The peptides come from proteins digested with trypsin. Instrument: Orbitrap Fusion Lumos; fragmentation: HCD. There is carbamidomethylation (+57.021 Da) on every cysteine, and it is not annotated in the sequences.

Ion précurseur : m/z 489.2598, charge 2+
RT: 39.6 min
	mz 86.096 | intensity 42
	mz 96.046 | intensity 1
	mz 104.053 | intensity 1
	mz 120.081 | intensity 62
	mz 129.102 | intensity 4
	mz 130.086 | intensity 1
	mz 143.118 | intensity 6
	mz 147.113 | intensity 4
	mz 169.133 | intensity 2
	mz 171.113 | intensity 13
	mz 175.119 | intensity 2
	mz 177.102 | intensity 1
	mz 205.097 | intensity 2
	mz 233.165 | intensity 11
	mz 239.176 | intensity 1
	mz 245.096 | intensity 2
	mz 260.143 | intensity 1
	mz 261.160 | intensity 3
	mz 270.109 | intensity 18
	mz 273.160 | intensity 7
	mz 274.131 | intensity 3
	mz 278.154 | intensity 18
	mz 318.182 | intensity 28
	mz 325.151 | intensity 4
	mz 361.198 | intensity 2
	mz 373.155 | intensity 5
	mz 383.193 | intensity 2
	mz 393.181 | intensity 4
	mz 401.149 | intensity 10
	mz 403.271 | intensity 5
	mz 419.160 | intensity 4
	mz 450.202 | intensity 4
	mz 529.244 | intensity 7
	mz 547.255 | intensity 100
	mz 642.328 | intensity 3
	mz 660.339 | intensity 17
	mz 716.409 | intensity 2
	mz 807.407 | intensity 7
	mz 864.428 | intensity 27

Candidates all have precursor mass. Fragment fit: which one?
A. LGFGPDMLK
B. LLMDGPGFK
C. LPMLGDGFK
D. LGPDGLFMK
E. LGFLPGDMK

E
Matched b and y ion counts: 6 for A, 2 for B, 2 for C, 6 for D and 11 for E.

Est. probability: 0.99
Labelled peaks:
y1: 147.113
y2: 278.154
y3: 393.181
y4: 450.202
y5: 547.255
y5++: 274.131
y6: 660.339
y7: 807.407
y8: 864.428
b2: 171.113
b3: 318.182
y1-H2O: 129.102
y1-NH3: 130.086
y2-H2O: 260.143
y5-H2O: 529.244
y6-H2O: 642.328
a2: 143.118
internal-GF-CO: 177.102
internal-GF: 205.097
internal-FL-CO: 233.165
internal-FL: 261.160
internal-PGD: 270.109
internal-LPGD: 383.193
internal-PGDM: 401.149
imm. L/I: 86.096
imm. M: 104.053
imm. F: 120.081